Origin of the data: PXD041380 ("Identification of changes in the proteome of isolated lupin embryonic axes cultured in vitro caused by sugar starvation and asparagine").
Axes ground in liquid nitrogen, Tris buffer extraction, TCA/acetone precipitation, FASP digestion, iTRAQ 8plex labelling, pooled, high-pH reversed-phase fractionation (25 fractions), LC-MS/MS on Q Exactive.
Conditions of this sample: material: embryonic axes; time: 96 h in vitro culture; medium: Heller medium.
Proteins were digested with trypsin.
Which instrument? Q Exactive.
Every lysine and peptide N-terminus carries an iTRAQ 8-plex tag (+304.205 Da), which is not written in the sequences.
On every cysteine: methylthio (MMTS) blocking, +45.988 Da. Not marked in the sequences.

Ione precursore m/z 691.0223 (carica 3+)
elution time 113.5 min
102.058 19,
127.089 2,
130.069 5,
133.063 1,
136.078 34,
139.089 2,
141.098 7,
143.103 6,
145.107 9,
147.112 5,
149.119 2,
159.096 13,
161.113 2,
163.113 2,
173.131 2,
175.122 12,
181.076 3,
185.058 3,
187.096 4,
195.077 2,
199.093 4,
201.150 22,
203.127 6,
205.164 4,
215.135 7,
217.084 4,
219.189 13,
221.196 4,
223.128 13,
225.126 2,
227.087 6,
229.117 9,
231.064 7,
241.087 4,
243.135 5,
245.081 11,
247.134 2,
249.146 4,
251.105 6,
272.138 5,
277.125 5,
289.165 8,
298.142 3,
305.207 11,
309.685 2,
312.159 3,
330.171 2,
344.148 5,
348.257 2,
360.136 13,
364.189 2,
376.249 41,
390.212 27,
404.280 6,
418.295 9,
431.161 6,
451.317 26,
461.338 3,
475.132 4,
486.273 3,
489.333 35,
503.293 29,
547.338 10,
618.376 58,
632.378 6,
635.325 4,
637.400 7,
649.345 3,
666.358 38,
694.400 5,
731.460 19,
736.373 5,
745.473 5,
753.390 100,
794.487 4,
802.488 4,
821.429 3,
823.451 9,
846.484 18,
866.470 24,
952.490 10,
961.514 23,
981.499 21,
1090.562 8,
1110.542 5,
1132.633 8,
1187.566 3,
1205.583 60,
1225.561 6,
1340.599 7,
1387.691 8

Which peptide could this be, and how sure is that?
1. ALELDDEDISYLTNR | very high, 99%

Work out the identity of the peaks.
  175.12 y1
  289.17 y2
  390.21 y3
  503.29 y4
  666.36 y5
  753.39 y6
  866.47 y7
  981.50 y8
  1110.54 y9
  1225.56 y10
  1340.60 y11
  376.25 b1
  489.33 b2
  618.38 b3
  731.46 b4
  846.48 b5
  961.51 b6
  1090.56 b7
  1205.58 b8
  272.14 y2-NH3
  187.10 y3-NH3^2+
  1187.57 b8-H2O
  1387.69 b10-H2O
  348.26 a1
  461.34 a2
  225.13 internal-LE-H2O
  229.12 internal-LD
  243.14 internal-LE
  344.15 internal-LDD
  364.19 internal-ISY
  475.13 internal-DDED
  136.08 immonium Y

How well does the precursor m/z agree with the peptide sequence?
The error is +1.3 ppm relative to the theoretical m/z of 691.0214.

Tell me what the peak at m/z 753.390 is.
The signal at m/z 753.390 corresponds to y6, namely the last 6 residues (SYLTNR), charge 1+.

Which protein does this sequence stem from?
Putative Heat shock chaperonin-binding, tetratricopeptide-like helical domain-containing protein (Lalb_Chr05g0214601, A0A6A4QGZ4, Lupinus albus), residues 284 to 298; number of other genes with the same peptide: 2.